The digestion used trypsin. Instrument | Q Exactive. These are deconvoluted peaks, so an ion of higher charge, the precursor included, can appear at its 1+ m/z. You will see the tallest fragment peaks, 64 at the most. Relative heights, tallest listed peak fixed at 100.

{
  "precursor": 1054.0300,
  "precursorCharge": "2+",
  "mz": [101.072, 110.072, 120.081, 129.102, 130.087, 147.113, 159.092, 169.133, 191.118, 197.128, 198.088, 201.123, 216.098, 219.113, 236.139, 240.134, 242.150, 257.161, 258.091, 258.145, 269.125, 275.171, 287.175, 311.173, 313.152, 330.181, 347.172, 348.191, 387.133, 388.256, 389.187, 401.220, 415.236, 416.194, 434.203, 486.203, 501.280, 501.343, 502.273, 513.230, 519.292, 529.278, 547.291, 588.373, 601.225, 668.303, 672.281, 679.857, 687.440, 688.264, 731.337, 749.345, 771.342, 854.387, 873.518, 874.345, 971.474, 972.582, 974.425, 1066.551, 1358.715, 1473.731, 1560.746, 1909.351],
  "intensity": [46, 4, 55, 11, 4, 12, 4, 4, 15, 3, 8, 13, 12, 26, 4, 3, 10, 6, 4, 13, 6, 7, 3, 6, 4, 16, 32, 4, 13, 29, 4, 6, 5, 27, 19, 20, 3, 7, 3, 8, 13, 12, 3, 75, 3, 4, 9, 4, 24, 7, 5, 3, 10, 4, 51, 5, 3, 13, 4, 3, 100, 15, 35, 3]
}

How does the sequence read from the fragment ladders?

For precursor m/z 1054.0300 and charge 2+: neutral mass 2106.045 Da.

The y series goes from the C-terminus, and its starting value is water plus a proton (19.018):
y1 147.113: +128.095 = K
y2 275.171: +128.058 = Q
y3 388.256: +113.085 = L/I
y4 501.343: +113.087 = L/I
y5 588.373: +87.030 = S
y6 687.440: +99.067 = V
y7 873.518: +186.078 = W
y8 972.582: +99.064 = V
y? 1358.715: +386.133 = residues left unassigned
y? 1473.731: +115.016 = D
y? 1560.746: +87.015 = S
The whole peptide (MH+) lies 546.31 above the last y ion, matching residues left unassigned

b series, N-terminal end first, starting from the mass of a proton (1.007):
b2 219.113: +218.106 = possibly A + F (order not shown)
b3 347.172: +128.059 = Q
b4 434.203: +87.031 = S
b5 547.291: +113.088 = L/I
b7 749.345: +202.054 = possibly D + S (order not shown)

Sequence with mass gaps: {218.106}QSLSD{386.133}VWVSLLQK. L is written for L/I.

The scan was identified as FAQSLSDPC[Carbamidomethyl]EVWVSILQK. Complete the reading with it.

Gap 218.106 -> FA (218.106)
Gap 386.133 -> PC[Carbamidomethyl]E (386.126)
The peptide's calculated mass is 2106.046 Da.

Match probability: 99%
Fragment annotation: 147.11 y1; 275.17 y2; 388.26 y3; 501.34 y4; 588.37 y5; 687.44 y6; 873.52 y7; 972.58 y8; 1358.72 y11; 679.86 y11²⁺; 1473.73 y12; 1560.75 y13; 219.11 b2; 347.17 b3; 434.20 b4; 547.29 b5; 749.35 b7; 129.10 y1-H2O; 130.09 y1-NH3; 257.16 y2-H2O; 258.15 y2-NH3; 971.47 y17-H2O²⁺; 416.19 b4-H2O; 529.28 b5-H2O; 731.34 b7-H2O; 191.12 a2; 519.29 a5; 198.09 internal-QS-H2O; 201.12 internal-SL; 216.10 internal-QS; 242.15 internal-LQ; 258.09 internal-PC[Carbamidomethyl]; 387.13 internal-PC[Carbamidomethyl]E; 486.20 internal-PC[Carbamidomethyl]EV; 672.28 internal-PC[Carbamidomethyl]EVW; 101.07 Q immonium; 120.08 F immonium; 159.09 W immonium